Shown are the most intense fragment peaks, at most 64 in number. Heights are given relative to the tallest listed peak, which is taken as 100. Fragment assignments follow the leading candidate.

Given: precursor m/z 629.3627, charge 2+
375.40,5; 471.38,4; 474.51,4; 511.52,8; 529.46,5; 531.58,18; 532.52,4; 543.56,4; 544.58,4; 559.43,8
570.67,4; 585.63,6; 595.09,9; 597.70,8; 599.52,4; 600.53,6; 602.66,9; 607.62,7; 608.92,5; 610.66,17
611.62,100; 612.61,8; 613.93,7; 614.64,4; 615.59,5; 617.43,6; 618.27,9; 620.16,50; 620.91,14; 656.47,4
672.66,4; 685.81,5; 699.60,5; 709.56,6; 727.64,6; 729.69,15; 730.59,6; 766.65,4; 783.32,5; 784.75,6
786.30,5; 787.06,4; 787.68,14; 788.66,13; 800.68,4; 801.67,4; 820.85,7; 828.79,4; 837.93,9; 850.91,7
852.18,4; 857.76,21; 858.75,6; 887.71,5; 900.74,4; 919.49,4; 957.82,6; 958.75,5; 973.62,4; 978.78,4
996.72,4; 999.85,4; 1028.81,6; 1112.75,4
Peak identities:
375.40	y3 +LSR
474.51	y4 +V
531.58	y5 +G
729.69	y7 +VV
800.68	y8 +A
857.76	y9 +G
529.46	b6
727.64	b8 +VV
784.75	b9 +G
996.72	b11 +VL
511.52	b6-H2O
610.66	b7-H2O
709.56	b8-H2O
766.65	b9-H2O
978.78	b11-H2O
620.16	precursor-H2O 2+
532.52	y5 isotope
730.59	y7 isotope
858.75	y9 isotope
Sequence: EASIGAVVGVLSR (almost certain, 99%)
PTMs: none | Molecular formula: C54H96N16O18 | Monoisotopic mass: 1256.7089 Da | Error: +1.6 ppm | Intensity explained: 35% | Organism: Selaginella moellendorffii | Observed mass: 1256.711 Da | Residues the ladder does not order: E1-I4, S12-R13

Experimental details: Species of origin: Selaginella moellendorffii. Experimental condition: run type: fraction series; material: green tissue; extract: native protein extract, size exclusion chromatography; fraction: SEC fraction 06. Proteolysis was carried out with trypsin. Acquisition was done on Orbitrap Fusion Lumos. MS2 resolution: low (0.5 m/z tolerance).